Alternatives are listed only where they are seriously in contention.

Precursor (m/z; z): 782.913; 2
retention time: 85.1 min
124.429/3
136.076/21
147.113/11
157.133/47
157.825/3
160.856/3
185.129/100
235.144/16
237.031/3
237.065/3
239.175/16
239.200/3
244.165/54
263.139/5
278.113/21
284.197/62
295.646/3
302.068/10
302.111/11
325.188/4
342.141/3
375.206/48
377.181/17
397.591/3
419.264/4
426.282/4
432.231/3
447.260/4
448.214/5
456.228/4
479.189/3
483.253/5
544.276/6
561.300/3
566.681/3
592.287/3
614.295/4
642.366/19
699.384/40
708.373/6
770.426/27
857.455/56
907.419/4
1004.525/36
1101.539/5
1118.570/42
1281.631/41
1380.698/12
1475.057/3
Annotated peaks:
- 147.113: y1
- 244.165: y2
- 375.206: y3
- 642.366: y6
- 699.384: y7
- 770.426: y8
- 857.455: y9
- 1004.525: y10
- 1118.570: y11
- 1281.631: y12
- 1380.698: y13
- 185.129: b2
- 284.197: b3
- 447.260: b4
- 561.300: b5
- 708.373: b6
- 1101.539: y11-NH3
- 544.276: b5-NH3
- 157.133: a2
- 419.264: a4
- 235.144: int VY-CO
- 263.139: int VY
- 278.113: int YN
- 325.188: int GPAV
- 377.181: int VYN
- 136.076: imm Y
ID: AIVYNFSAGPAVMPK (near certain, 99%)
PTMs: none; Chemical formula: C73H113N17O19S; Bonds covered: 11 of 14; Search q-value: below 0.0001; From protein: Phosphoserine aminotransferase (serC, A0A3Q8CZB0); Protein positions: 2-16

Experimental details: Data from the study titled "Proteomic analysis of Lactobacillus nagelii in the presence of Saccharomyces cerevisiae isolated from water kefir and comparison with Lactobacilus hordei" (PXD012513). Recorded for this sample: organism: Liquorilactobacillus hordei; strain: TMW 1.1822; material: whole culture cells; treatment: none (single culture); time: 10 hour; medium: water kefir medium. Proteolytic enzyme: trypsin. Fragmentation by HCD; spectra measured on Q Exactive HF.